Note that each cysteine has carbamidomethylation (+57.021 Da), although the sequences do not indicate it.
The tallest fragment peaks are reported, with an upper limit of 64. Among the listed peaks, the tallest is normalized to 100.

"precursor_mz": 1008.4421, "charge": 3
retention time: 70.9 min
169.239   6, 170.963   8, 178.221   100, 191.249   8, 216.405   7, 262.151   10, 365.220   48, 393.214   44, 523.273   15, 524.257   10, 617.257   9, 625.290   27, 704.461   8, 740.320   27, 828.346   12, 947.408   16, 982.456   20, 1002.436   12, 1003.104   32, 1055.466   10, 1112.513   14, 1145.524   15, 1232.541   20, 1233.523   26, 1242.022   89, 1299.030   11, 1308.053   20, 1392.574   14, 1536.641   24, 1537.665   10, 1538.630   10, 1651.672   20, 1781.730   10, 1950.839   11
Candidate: QPAIMPGQSYGLEDGSCSYK(+114.04)DFSESR
Probability correct: 0.90
Competing matches: none found
PTMs: a diglycine remnant of ubiquitin on K20
Calculated mass: 3022.3073 Da
Cleavages seen: 12 of 25
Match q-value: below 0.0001
From protein: Heterogeneous nuclear ribonucleoprotein L (HNRNPL, P14866)
Protein positions: 456-481
Observed mass: 3022.304 Da
Ions assigned: 262.151: y2; 393.214: b4-NH3; 523.273: b5-H2O; 524.257: b5-NH3; 625.290: y5; 740.320: y6; 947.408: y15^2+; 982.456: y7; 1002.436: p-H2O^3+; 1112.513: b11-H2O; 1145.524: y8; 1232.541: y9; 1233.523: y21-NH3^2+; 1242.022: y21^2+; 1299.030: y22-NH3^2+; 1308.053: b23-H2O^2+; 1392.574: y10; 1536.641: y12; 1651.672: y13; 1950.839: y16

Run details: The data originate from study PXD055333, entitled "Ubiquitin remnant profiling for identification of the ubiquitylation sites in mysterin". Sample origin: Homo sapiens. Proteolysis was carried out with trypsin. Spectra from Orbitrap Fusion Lumos, fragmentation method HCD.